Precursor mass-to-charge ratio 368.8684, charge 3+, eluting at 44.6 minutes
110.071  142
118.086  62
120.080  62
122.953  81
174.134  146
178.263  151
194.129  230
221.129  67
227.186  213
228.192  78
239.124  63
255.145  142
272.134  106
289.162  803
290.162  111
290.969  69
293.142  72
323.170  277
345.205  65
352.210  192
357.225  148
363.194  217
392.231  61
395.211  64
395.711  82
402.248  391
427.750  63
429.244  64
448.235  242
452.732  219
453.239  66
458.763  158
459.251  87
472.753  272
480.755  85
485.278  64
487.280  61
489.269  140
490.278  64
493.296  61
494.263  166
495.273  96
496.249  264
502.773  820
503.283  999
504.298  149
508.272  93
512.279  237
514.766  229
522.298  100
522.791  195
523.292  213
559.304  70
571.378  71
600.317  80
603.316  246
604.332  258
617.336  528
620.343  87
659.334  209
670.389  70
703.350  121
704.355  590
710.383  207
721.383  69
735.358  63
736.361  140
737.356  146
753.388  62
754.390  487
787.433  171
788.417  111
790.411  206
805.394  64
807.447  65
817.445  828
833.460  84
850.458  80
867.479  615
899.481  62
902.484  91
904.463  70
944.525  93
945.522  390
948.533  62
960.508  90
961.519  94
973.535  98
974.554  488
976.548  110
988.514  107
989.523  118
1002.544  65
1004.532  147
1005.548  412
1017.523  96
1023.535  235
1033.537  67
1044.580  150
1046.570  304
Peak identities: z7 at 817.445 | c8(2+) at 502.773 | c2 at 289.162 | c7 at 867.479 | z6 at 704.355 | c5 at 617.336 | z8+H at 974.554 | c6 at 754.390 | c3 at 402.248 | z5 at 603.316 | prec-NH3(3+) at 363.194 | z3 at 352.210 | b8(2+) at 494.263 | a3 at 357.225 | c8 at 1004.532 | b6 at 737.356 | y2 at 255.145 | imm H at 110.071 | z4 at 489.269 | y6-NH3 at 703.350 | b2 at 272.134 | z8 at 973.535 | y7 at 833.460 | b5 at 600.317 | b7 at 850.458 | z4+H at 490.278 | z2 at 239.124 | y1 at 118.086 | c6-H at 753.388 | z8(2+) at 487.280
First choice: DRITNHIHV
Confidence: confident, 99%
Modified residues: none | Elemental formula: C47H77N17O14 | Theoretical neutral mass: 1103.5836 Da | Precursor mass error: -0.2 ppm | Matched intensity: 44% | Bond coverage: 8 of 8 | Order not fixed by the main ion series: none

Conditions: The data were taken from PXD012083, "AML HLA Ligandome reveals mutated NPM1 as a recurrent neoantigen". Source organism: Homo sapiens. Experimental condition: clinical group: acute myeloid leukemia; extract: HLA-bound peptides (immunoprecipitation). The workflow contained no protease digestion step. Fragmentation used: EThcD.